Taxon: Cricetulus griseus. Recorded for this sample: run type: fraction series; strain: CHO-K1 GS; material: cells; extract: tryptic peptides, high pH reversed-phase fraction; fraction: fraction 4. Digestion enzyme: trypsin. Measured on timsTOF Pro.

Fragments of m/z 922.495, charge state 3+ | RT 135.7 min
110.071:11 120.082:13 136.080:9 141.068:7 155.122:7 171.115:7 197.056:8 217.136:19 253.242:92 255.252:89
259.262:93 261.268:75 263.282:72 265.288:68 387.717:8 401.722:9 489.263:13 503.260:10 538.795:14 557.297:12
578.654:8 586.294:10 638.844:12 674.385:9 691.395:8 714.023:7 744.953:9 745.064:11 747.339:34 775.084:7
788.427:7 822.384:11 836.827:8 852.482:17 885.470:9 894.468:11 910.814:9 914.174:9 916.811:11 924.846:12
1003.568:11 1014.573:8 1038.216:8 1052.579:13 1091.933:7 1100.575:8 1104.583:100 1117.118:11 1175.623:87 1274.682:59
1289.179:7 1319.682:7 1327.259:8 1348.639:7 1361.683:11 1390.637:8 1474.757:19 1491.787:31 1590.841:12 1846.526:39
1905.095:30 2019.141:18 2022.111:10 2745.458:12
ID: [TMTpro]-DHPFGFVAVPTK[TMTpro]NPDGTMNL (good)
Elemental formula: C113[13C]14H195N27[15N]4O35S
Calculated monoisotopic mass: 2764.4504 Da
Bonds covered: 7 of 19
Measured neutral mass: 2764.463 Da
Identified fragments:
mz,ion
110.071,immonium H
120.082,immonium F
503.260,b6^2
557.297,b2
747.339,y7
916.811,parent-NH3^3
1104.583,b7
1175.623,b8
1274.682,b9
1474.757,y11-NH3
1491.787,y11
1590.841,y12
1905.095,b12
2019.141,b13